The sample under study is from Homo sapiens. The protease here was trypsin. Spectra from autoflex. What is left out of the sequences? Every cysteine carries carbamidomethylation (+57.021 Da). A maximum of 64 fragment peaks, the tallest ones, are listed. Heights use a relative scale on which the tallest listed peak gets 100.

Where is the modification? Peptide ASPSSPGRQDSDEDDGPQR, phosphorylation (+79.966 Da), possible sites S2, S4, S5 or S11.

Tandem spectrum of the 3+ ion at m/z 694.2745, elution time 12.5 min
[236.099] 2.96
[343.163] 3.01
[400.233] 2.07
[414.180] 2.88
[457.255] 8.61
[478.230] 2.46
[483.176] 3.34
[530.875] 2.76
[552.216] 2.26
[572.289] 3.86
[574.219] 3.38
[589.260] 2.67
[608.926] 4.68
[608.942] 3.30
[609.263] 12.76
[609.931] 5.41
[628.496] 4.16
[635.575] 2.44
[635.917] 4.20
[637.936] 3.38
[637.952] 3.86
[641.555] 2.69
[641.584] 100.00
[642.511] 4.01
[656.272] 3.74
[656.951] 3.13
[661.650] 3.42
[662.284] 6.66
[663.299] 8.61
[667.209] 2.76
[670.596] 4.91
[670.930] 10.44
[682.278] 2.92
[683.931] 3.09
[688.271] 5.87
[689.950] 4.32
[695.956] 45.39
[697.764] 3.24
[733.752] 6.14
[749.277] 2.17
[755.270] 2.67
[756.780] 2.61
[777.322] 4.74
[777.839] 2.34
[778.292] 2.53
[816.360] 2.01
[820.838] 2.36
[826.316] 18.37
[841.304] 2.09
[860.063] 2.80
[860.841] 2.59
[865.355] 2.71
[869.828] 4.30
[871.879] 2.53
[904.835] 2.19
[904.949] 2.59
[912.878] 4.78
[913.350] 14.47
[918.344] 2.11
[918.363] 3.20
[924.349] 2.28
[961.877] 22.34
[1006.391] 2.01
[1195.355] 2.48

The site is S11, that is, ASPSSPGRQDS(+79.97)DEDDGPQR. ion(s): y12²⁺ at 749.277 and y14²⁺ at 826.316 | fits: S11 | does not fit: S5. When tested against b4 at 343.163, y14²⁺ at 826.316 and y15²⁺ at 869.828, the placement at S11 holds and the placement at S4 does not. For y14²⁺ at 826.316, y15²⁺ at 869.828 and y17²⁺ at 961.877, S11 gives a match and placement on S2 gives none.

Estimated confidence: 99%
Fragment annotation:
400.233: y3
457.255: y4
572.289: y5
816.360: y7
749.277: y12²⁺
826.316: y14²⁺
869.828: y15²⁺
913.350: y16²⁺
961.877: y17²⁺
641.584: y17³⁺
670.596: y18³⁺
343.163: b4
697.764: b13²⁺
755.270: b14²⁺
841.304: b16²⁺
777.322: y14-H3PO4²⁺
820.838: y15-H3PO4²⁺
860.841: y15-H2O²⁺
904.835: y16-NH3²⁺
912.878: y17-H3PO4²⁺
688.271: precursor-H2O³⁺
670.930: y18³⁺ isotope